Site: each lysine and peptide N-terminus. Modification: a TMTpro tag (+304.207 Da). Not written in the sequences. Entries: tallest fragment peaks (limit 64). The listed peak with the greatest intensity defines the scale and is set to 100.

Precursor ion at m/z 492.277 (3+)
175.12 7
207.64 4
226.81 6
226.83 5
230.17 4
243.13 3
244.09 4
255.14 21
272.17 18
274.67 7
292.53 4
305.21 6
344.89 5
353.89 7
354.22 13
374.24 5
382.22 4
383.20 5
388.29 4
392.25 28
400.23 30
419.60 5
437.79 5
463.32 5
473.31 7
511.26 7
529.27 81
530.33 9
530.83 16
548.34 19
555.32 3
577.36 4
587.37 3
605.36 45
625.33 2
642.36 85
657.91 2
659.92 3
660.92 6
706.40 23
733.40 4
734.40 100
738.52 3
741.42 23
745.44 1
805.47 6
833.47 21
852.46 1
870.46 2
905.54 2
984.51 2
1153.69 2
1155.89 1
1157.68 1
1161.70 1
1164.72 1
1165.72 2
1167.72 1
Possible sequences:
#1 SVGGEVIEQPR, almost certain
Theoretical neutral mass: 1473.8112 Da
Explained intensity: 80%
Cleavages seen: 10 of 10
Stretches of unproven order: none
Marked peaks: 175.12 y1, 272.17 y2, 400.23 y3, 529.27 y4, 642.36 y5, 741.42 y6, 870.46 y7, 984.51 y9, 392.25 b1, 548.34 b3, 605.36 b4, 734.40 b5, 833.47 b6, 255.14 y2-NH3, 382.22 y3-H2O, 383.20 y3-NH3, 511.26 y4-H2O, 625.33 y5-NH3, 852.46 y7-H2O, 473.31 b2-H2O, 463.32 a2, 577.36 a4, 706.40 a5, 805.47 a6, 243.13 internal-IE, 244.09 internal-GGE, 305.21 cleaved tag

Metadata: The sample was digested using trypsin. Instrument = Orbitrap Fusion Lumos.